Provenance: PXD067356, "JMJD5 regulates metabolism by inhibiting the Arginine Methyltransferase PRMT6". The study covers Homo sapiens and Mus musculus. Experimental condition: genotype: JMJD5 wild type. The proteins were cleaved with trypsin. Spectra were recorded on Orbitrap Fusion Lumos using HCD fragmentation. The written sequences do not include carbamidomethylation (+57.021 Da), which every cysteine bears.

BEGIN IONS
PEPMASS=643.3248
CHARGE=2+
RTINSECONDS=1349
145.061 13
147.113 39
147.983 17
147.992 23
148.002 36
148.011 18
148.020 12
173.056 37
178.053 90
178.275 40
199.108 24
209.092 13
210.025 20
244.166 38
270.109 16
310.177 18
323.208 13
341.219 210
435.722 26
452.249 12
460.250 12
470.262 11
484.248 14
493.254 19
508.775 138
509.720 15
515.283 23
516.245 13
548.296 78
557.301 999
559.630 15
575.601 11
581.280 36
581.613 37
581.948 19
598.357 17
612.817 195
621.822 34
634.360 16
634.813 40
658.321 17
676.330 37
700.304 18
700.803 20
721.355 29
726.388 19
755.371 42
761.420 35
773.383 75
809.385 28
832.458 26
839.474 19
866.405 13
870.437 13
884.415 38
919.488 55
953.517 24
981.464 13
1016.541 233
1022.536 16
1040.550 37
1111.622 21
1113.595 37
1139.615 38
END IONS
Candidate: [+43.0058]-EPPSAYKEPPK
Match confidence: 90%
Mods: carbamylation on the N-terminus
Explained intensity: 63%
Backbone bonds with an ion: 10 of 10
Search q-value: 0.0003
Order taken from the database: none
Fragment ions: y1 147.113, y2 244.166, y3 341.219, y4 470.262, y5 598.357, y6 761.420, y7 832.458, y8 919.488, y8²⁺ 460.250, y9 1016.541, y9²⁺ 508.775, y10 1113.595, y10²⁺ 557.301, b1 173.056, b2 270.109, y3-H2O 323.208, y4-H2O 452.249, y10-H2O²⁺ 548.296, a1 145.061, precursor-NH3²⁺ 634.813, int PPSAY 516.245, int PSAYKE 676.330